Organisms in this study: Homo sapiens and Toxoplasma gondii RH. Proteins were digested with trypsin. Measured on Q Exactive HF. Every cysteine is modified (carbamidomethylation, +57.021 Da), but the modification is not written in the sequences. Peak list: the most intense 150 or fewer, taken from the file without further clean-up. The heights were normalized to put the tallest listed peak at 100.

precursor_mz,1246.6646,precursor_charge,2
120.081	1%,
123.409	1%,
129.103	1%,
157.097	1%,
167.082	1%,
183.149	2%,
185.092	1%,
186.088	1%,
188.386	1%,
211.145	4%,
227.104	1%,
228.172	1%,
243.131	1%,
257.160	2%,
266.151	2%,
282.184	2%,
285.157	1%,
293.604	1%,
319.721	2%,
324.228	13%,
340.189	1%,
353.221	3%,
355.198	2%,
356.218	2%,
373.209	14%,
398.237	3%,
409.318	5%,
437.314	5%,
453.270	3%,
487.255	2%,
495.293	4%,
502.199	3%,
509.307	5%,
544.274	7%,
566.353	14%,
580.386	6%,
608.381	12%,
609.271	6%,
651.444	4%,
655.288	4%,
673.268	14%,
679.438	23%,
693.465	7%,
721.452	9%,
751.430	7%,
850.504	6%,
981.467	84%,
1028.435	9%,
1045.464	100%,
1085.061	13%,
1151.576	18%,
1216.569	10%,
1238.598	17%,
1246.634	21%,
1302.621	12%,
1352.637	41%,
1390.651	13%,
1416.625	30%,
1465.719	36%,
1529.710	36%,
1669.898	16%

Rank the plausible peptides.
#1 AGGVPLLIELINSGLPQM[+15.9949]EGNPEK [99%]

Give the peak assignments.
- y1-H2O, 129.103
- b3, 186.088
- a4, 257.160
- b4, 285.157
- PLL internal, 324.228
- y3-H2O, 355.198
- LIE internal, 356.218
- y3, 373.209
- PLLI internal, 437.314
- y4, 487.255
- b6, 495.293
- PQM[+15.9949]E internal, 502.199
- y5, 544.274
- PLLIE internal, 566.353
- a7, 580.386
- b7, 608.381
- PLLIEL internal, 679.438
- a8, 693.465
- b8, 721.452
- b9, 850.504
- y9-CH4SO, 981.467
- y9-NH3, 1028.435
- y9, 1045.464
- y11-CH4SO, 1151.576
- y12-CH4SO, 1238.598
- y12, 1302.621
- y13, 1416.625
- y14, 1529.710

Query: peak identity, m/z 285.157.
mz=285.157; ion=b4; description=the first 4 residues (AGGV), charge 1+

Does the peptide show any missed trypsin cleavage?
The peptide contains none.